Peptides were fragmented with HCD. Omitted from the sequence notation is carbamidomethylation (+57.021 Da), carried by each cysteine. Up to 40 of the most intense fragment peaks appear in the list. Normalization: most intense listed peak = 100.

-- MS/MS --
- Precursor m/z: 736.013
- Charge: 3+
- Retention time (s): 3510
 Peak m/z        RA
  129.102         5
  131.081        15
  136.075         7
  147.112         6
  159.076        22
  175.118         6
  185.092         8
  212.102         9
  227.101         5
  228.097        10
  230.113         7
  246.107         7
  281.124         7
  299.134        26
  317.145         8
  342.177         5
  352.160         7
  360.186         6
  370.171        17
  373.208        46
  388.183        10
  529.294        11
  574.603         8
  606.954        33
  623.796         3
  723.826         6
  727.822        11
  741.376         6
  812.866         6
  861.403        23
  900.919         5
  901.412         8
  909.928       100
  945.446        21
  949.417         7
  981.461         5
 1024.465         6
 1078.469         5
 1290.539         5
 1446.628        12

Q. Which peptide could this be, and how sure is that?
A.
#1 SASAAPPPQRDEEEPDGVPEK - 0.99

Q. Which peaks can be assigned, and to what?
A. 147.112: y1 +K, 373.208: y3 +PE, 529.294: y5 +GV, 741.376: y7 +PD, 812.866: y14 2+, 861.403: y15 2+ +P, 909.928: y16 2+ +P, 945.446: y17 2+ +A, 159.076: b2 +SA, 246.107: b3 +S, 317.145: b4 +A, 388.183: b5 +A, 129.102: y1-H2O, 900.919: y16-H2O 2+, 901.412: y16-NH3 2+, 228.097: b3-H2O, 299.134: b4-H2O, 370.171: b5-H2O, 131.081: a2, 360.186: a5, 212.102: internal-ASA-H2O, 227.101: internal-EP, 230.113: internal-ASA

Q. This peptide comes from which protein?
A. PRKC apoptosis WT1 regulator protein (PAWR, Q96IZ0), residues 116 to 136.

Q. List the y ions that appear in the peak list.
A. y1, y3, y5, y7, y14, y15, y16 and y17.

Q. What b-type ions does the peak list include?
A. b2, b3, b4 and b5.

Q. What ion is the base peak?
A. That peak, m/z 909.928, is y16 2+: the last 16 residues (PPPQRDEEEPDGVPEK), charge 2+.